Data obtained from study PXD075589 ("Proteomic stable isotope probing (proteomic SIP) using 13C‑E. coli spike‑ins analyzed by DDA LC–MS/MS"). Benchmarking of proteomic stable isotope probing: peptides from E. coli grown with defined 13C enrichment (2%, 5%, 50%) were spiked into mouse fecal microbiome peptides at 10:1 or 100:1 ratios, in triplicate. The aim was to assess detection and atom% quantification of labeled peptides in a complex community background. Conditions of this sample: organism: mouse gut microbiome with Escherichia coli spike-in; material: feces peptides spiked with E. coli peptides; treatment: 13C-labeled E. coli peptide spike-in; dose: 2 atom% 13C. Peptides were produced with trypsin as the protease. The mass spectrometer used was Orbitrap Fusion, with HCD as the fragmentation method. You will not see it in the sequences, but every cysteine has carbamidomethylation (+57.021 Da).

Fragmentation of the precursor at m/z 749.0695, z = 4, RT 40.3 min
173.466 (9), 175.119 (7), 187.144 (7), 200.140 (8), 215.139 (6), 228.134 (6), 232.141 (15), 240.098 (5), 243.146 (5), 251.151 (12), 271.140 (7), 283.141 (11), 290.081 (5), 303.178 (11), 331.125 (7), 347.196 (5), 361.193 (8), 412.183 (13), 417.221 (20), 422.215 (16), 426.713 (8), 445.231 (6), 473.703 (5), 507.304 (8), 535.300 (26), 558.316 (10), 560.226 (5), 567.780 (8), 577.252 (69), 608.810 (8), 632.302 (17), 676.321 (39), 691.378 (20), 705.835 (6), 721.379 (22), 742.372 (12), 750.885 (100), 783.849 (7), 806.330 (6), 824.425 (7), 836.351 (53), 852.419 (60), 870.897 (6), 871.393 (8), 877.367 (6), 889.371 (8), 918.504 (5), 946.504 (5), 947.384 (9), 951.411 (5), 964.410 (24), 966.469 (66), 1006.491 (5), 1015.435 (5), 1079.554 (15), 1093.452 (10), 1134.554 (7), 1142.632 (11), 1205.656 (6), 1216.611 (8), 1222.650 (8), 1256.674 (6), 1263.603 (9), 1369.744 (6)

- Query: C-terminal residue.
  That is arginine (R).

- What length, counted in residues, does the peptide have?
  The peptide is 25 residues long.

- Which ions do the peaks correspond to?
  175.119 y1; 232.141 y2; 251.151 b2; 283.141 int(PGQ); 290.081 int(CE); 303.178 y3; 331.125 int(TND); 361.193 b6++; 412.183 int(PGQE); 417.221 y4; 426.713 b7++; 445.231 b4; 558.316 b5; 560.226 y5-NH3; 567.780 b10++; 577.252 y5; 632.302 b11++; 676.321 y6; 705.835 b12++; 721.379 b6; 824.425 a7; 836.351 y7; 852.419 b7; 870.897 b15++; 871.393 b15++ 13C; 947.384 y8-NH3; 964.410 y8; 1006.491 b9; 1015.435 b17++; 1093.452 y9; 1134.554 b10; 1263.603 b11

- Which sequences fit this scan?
  1. LHGHLYMPGQEFTNDCEQCVCNAGR 99%

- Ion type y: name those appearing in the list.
  y1, y2, y3, y4, y5, y6, y7, y8 and y9.

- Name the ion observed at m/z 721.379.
  The identity of the m/z 721.379 peak is b6: the first 6 residues (LHGHLY), charge 1+.